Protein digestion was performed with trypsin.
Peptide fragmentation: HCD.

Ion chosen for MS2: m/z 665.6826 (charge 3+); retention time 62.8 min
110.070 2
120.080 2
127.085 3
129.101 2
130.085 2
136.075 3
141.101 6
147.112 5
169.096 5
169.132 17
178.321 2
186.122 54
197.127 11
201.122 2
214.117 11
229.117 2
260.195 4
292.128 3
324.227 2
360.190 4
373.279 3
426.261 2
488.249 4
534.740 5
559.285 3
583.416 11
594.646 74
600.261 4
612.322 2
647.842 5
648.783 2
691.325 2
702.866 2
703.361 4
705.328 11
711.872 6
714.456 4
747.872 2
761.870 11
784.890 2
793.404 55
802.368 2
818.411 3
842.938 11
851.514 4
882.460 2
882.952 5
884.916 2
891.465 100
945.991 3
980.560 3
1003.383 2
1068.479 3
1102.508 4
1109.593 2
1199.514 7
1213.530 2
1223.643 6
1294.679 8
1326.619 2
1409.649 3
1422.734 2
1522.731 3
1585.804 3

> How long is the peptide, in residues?
The peptide has 17 residues.

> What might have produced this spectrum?
NVPVYQANEEHMPILIK
Reliability: 0.99
Runners-up: none close

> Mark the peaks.
| m/z | ion |
|---|---|
| 110.070 | Imm-H |
| 129.101 | y(1)-18 |
| 130.085 | y(1)-17 |
| 136.075 | Imm-Y |
| 147.112 | y(1) |
| 169.132 | internal VP-28 |
| 186.122 | a(2) |
| 197.127 | internal VP |
| 214.117 | b(2) |
| 260.195 | y(2) |
| 292.128 | internal YQ |
| 324.227 | internal PIL |
| 360.190 | internal PVY |
| 373.279 | y(3) |
| 426.261 | y(7)^2+ |
| 488.249 | internal PVYQ |
| 559.285 | internal PVYQA |
| 583.416 | y(5) |
| 594.646 | y(15)^3+ |
| 612.322 | y(10)^2+ |
| 647.842 | y(11)^2+ |
| 702.866 | y(12)-18^2+ |
| 703.361 | y(12)-17^2+ |
| 711.872 | y(12)^2+ |
| 714.456 | y(6) |
| 784.890 | y(13)-17^2+ |
| 793.404 | y(13)^2+ |
| 842.938 | y(14)^2+ |
| 851.514 | y(7) |
| 882.460 | y(15)-18^2+ |
| 882.952 | y(15)-17^2+ |
| 891.465 | y(15)^2+ |
| 980.560 | y(8) |
| 1109.593 | y(9) |
| 1223.643 | y(10) |
| 1294.679 | y(11) |
| 1422.734 | y(12) |
| 1585.804 | y(13) |